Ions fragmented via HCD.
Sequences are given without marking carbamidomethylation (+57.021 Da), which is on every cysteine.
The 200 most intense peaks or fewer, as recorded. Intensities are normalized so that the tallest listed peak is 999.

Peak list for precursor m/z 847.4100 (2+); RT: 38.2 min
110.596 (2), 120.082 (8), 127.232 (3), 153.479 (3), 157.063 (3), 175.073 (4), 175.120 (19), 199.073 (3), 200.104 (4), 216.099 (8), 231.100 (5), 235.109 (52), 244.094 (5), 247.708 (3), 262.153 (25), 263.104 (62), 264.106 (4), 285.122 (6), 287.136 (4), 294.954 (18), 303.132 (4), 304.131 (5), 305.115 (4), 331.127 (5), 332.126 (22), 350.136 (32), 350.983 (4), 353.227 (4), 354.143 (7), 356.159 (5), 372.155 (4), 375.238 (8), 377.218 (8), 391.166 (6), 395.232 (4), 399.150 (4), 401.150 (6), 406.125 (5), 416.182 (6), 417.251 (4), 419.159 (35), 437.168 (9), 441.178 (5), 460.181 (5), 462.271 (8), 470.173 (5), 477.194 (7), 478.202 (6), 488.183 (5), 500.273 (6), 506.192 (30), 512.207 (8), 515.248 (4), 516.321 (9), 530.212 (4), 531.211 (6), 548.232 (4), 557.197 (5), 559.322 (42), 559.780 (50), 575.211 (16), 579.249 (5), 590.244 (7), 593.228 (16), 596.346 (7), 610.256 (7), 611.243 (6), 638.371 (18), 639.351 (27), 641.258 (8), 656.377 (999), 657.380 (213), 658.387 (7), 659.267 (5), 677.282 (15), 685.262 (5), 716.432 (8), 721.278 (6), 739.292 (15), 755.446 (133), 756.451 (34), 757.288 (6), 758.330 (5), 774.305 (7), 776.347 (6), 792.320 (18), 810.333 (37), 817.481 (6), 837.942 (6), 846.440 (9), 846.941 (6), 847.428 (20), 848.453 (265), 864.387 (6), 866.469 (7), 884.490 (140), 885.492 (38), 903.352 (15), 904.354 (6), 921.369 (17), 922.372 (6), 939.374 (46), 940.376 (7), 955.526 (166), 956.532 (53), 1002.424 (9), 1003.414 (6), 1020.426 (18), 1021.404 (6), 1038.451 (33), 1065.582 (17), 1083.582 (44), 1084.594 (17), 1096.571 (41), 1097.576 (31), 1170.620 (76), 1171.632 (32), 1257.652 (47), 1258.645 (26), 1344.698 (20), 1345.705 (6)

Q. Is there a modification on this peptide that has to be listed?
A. Negative.

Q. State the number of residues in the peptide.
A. The peptide is 16 residues long.

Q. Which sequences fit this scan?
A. DFSSSSQAEVPPSLSR (0.99)

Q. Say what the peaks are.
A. 175.120 -> y1, 262.153 -> y2, 375.238 -> y3, 462.271 -> y4, 559.322 -> y5, 656.377 -> y6, 755.446 -> y7, 884.490 -> y8, 955.526 -> y9, 1083.582 -> y10, 1170.620 -> y11, 1257.652 -> y12, 263.104 -> b2, 350.136 -> b3, 437.168 -> b4, 739.292 -> b7, 810.333 -> b8, 939.374 -> b9, 1038.451 -> b10, 638.371 -> y6-H2O, 639.351 -> y6-NH3, 1065.582 -> y10-H2O, 332.126 -> b3-H2O, 419.159 -> b4-H2O, 506.192 -> b5-H2O, 593.228 -> b6-H2O, 721.278 -> b7-H2O, 792.320 -> b8-H2O, 921.369 -> b9-H2O, 1020.426 -> b10-H2O, 235.109 -> a2, 157.063 -> internal-SS-H2O, 175.073 -> internal-SS, 200.104 -> internal-QA, 216.099 -> internal-SQ, 285.122 -> internal-SSQ-H2O, 287.136 -> internal-SQA, 303.132 -> internal-SSQ, 395.232 -> internal-PPSL, 416.182 -> internal-SQAE, 120.082 -> imm F, 264.106 -> b2 M+1, 657.380 -> y6 M+1, 658.387 -> y6 M+2, 756.451 -> y7 M+1, 885.492 -> y8 M+1, 922.372 -> b9-H2O M+1, 940.376 -> b9 M+1, 956.532 -> y9 M+1, 1084.594 -> y10 M+1, 1171.632 -> y11 M+1, 1258.645 -> y12 M+1